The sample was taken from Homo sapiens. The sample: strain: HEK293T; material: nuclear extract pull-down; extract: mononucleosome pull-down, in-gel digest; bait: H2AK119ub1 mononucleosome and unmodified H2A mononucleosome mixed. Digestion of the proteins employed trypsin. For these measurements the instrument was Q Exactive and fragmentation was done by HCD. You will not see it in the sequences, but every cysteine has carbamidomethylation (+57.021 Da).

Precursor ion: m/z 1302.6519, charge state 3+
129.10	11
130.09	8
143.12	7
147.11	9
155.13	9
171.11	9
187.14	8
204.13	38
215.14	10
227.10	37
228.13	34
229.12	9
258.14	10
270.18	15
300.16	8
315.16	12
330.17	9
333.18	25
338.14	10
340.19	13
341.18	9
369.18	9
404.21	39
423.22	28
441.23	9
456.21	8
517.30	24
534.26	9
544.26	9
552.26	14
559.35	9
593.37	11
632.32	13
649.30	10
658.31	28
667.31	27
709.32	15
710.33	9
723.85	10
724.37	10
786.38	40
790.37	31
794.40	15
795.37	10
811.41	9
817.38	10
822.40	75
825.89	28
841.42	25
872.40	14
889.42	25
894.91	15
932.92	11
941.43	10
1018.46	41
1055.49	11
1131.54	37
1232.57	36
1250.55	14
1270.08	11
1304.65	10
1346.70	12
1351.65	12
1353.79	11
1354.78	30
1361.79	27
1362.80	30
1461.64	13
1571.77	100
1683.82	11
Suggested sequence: IDDLDHLPETTTIDASSIGIVQPELTLEQEDLAEGK
Probability correct: 90%
Theoretical neutral mass: 3904.9317 Da
Error: +0.6 ppm
Backbone bonds with an ion: 16 of 35
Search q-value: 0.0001
Source protein: PR domain zinc finger protein 15 (PRDM15, P57071)
Neutral mass: 3904.934 Da
Stretches of unproven order: I1-D2, D3-H6, P8-T12, I13-D14, S16-Q22, P23-T26, Q29-E30
Fragment matches: 1571.77 y14, 822.40 b7, 1018.46 y9, 786.38 y14²⁺, 404.21 y4, 204.13 y2, 1131.54 y10, 227.10 int. PE, 1232.57 b11-H2O, 228.13 int. VQ, 790.37 b14²⁺, 825.89 b15²⁺, 667.31 b12-H2O²⁺, 889.42 y8, 333.18 y3, 841.42 y15-H2O²⁺, 517.30 y5, 270.18 int. GIV, 709.32 b6, 794.40 a7, 872.40 y8-NH3, 632.32 y6, 340.19 int. LPE, 1351.65 b12, 315.16 y3-H2O, 129.10 y1-H2O, 723.85 b13-H2O²⁺, 258.14 int. SIG, 215.14 int. TI, 330.17 int. TID, 229.12 b2, 147.11 y1, 441.23 int. LPET, 171.11 int. IG, 130.09 y1-NH3, 300.16 int. IDA, 187.14 int. TI-CO, 143.12 int. IG-CO